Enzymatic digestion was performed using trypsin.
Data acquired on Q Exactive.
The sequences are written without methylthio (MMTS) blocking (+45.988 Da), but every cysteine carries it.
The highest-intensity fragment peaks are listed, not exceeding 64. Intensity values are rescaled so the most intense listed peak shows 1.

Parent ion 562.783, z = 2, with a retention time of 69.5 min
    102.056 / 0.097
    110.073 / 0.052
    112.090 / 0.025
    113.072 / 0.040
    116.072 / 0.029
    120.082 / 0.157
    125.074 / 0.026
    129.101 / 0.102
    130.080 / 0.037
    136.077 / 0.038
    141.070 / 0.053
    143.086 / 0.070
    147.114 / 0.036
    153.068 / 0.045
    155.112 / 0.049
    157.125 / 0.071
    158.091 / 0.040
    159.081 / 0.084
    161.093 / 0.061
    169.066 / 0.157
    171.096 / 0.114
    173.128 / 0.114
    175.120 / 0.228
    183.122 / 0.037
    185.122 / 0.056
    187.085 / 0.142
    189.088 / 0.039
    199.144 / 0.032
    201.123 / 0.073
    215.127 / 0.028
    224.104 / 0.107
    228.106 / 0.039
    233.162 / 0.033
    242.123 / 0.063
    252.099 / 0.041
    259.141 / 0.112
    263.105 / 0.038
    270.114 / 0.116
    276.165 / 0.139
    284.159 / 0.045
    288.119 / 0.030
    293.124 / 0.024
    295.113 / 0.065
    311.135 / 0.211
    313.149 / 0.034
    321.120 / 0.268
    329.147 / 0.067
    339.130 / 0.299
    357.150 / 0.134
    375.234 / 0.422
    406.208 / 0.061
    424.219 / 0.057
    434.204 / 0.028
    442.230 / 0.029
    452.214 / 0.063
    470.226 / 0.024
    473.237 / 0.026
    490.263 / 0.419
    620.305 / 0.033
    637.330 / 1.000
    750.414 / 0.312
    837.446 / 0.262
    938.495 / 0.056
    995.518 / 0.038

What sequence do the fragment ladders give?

Since the precursor at m/z 562.783 has charge 2+, its neutral mass is 1123.551 Da.

y series from the C-terminal end, starting value H2O + H+ (19.018):
y1 175.120: +156.102 = R
y2 276.165: +101.045 = T
y3 375.234: +99.069 = V
y4 490.263: +115.029 = D
y5 637.330: +147.067 = F
y6 750.414: +113.084 = L/I
y7 837.446: +87.032 = S
y8 938.495: +101.049 = T
y9 995.518: +57.023 = G
Step from the final y ion to the whole peptide (MH+): 129.04 = E

Match: EGTSLFDVTR, calculated mass 1123.551 Da. Caveat: nothing in these steps tells L from I.

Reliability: very strong, 99%
What each peak is: y5 at 637.330, y3 at 375.234, y4 at 490.263, y6 at 750.414, y7 at 837.446, y1 at 175.120, imm. F at 120.082, y2 at 276.165, internal SL-CO at 173.128, y2-NH3 at 259.141, a1 at 102.056, internal SL at 201.123, internal TS-CO at 161.093, y8 at 938.495, y1-NH3 at 158.091, internal TS at 189.088, y9 at 995.518, internal FD at 263.105, y5-NH3 at 620.305, b3 at 288.119, y4-NH3 at 473.237, b5-H2O at 470.226